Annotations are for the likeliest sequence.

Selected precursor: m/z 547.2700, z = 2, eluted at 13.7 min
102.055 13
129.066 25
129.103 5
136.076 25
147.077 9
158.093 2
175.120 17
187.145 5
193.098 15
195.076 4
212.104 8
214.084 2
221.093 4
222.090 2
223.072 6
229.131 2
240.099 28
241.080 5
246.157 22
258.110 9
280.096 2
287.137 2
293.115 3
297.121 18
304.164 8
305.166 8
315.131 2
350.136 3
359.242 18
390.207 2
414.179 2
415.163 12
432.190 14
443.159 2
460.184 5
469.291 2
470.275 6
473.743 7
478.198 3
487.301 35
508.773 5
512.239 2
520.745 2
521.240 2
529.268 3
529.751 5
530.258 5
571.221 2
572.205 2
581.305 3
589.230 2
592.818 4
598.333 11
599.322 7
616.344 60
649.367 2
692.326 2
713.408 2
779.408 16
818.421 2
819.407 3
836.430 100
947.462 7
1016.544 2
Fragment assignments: 836.430 y7, 616.344 y5, 487.301 y4, 240.099 b2-H2O, 136.076 immonium Y, 246.157 y2, 359.242 y3, 297.121 b3-H2O, 175.120 y1, 779.408 y6, 193.098 internal GY-CO, 102.055 a1, 598.333 y5-H2O, 258.110 b2, 947.462 y8-NH3, 473.743 y8-H2O(2+), 599.322 y5-NH3, 470.275 y4-NH3, 460.184 b4-H2O, 241.080 b2-NH3, 221.093 internal GY, 350.136 internal GYE, 478.198 b4, 293.115 internal YE, 819.407 y7-NH3, 589.230 b5-H2O, 818.421 y7-H2O, 315.131 b3, 287.137 a3, 469.291 y4-H2O, 158.093 y1-NH3, 229.131 y2-NH3, 390.207 y6(2+)
Best hit: EQGYEQIAR 0.99
Modifications: none | Calculated monoisotopic mass: 1092.5200 Da | Error: +5.0 ppm | Matched intensity: 74% | Bond coverage: 7 of 8 | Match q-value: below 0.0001 | Species: Nitratidesulfovibrio vulgaris | Order not shown by the fragments: E1-Q2

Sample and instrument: Species listed for the study: Nitratidesulfovibrio vulgaris str. Hildenborough and Methanococcus maripaludis S2. Conditions of this sample: material: whole cells; medium: CCMA medium, anaerobic, 37 °C; time: stationary phase. The peptides come from proteins digested with trypsin. Setup: Orbitrap Exploris 480, HCD.